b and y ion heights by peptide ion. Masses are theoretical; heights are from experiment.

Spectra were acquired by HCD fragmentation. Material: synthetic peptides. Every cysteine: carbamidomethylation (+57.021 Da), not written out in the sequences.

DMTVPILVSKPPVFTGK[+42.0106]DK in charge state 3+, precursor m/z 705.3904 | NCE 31
m/z: 1030.5568 Int.: 999 (y9+)
m/z: 834.4902 Int.: 709 (y15++)
m/z: 348.1224 Int.: 280 (b3+)
m/z: 729.4218 Int.: 260 (y13++)
m/z: 247.0747 Int.: 220 (b2+)
m/z: 1245.6837 Int.: 200 (y11+)
m/z: 515.7820 Int.: 140 (y9++)
m/z: 1344.7522 Int.: 130 (y12+)
m/z: 1158.6517 Int.: 100 (y10+)
m/z: 672.8797 Int.: 90 (y12++)
m/z: 933.5040 Int.: 90 (y8+)
m/z: 147.1128 Int.: 50 (y1+)
m/z: 934.5482 Int.: 50 (y17++)
m/z: 590.3144 Int.: 40 (y5+)
m/z: 623.3455 Int.: 40 (y11++)
m/z: 737.3828 Int.: 40 (y6+)
m/z: 884.0244 Int.: 40 (y16++)
m/z: 579.8295 Int.: 30 (y10++)

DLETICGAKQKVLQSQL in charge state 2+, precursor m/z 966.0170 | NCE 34
m/z: 229.1183 Int.: 999 (b2+)
m/z: 358.1609 Int.: 642 (b3+)
m/z: 459.2086 Int.: 599 (b4+)
m/z: 347.1925 Int.: 171 (y3+)
m/z: 260.1605 Int.: 128 (y2+)
m/z: 475.2511 Int.: 114 (y4+)
m/z: 1116.5354 Int.: 114 (b10+)
m/z: 1359.7413 Int.: 114 (y12+)
m/z: 815.4985 Int.: 100 (y7+)
m/z: 1071.6521 Int.: 100 (y9+)
m/z: 1199.7107 Int.: 86 (y11+)
m/z: 943.5571 Int.: 71 (y8+)
m/z: 572.2926 Int.: 57 (b5+)
m/z: 672.3530 Int.: 57 (b12++)
m/z: 1244.6304 Int.: 57 (b11+)
m/z: 680.3743 Int.: 43 (y12++)
m/z: 132.1019 Int.: 29 (y1+)

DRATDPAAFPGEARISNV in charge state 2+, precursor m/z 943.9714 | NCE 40
m/z: 559.2471 Int.: 999 (b5+)
m/z: 444.2201 Int.: 260 (b4+)
m/z: 1328.6957 Int.: 210 (y13+)
m/z: 659.3835 Int.: 130 (y6+)
m/z: 942.5003 Int.: 110 (y9+)
m/z: 272.1353 Int.: 100 (b2+)
m/z: 945.4424 Int.: 70 (b9+)
m/z: 798.3741 Int.: 60 (b8+)
m/z: 886.4579 Int.: 40 (y17++)
m/z: 1089.5687 Int.: 30 (y10+)
m/z: 1160.6058 Int.: 30 (y11+)
m/z: 343.1725 Int.: 20 (b3+)
m/z: 727.3369 Int.: 20 (b7+)
m/z: 728.3524 Int.: 20 (b14++)
m/z: 828.4105 Int.: 20 (b16++)
m/z: 1228.5593 Int.: 20 (b12+)
m/z: 1231.6429 Int.: 20 (y12+)
m/z: 232.1292 Int.: 10 (y2+)
m/z: 588.3464 Int.: 10 (y5+)
m/z: 845.4476 Int.: 10 (y8+)